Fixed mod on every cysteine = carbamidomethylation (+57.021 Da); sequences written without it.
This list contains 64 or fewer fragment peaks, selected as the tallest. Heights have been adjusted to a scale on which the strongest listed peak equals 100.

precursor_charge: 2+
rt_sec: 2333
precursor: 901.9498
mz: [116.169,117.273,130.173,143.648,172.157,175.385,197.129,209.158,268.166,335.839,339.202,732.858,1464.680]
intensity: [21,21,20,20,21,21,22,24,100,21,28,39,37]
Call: [+26.0157]-LGAAPEEESAYVAGEKR, 40%
Interpreted peaks: 268.166 = b(3), 732.858 = y(13)²⁺, 1464.680 = y(13), 339.202 = b(4), 197.129 = b(2)

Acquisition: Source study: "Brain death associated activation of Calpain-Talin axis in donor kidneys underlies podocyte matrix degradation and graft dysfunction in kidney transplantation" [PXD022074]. The sample originates from Homo sapiens. Experimental condition: run type: fraction series; material: kidney cortex biopsy, pooled; fraction: gel slice 14. Protease: trypsin. Instrument of acquisition: Q Exactive HF.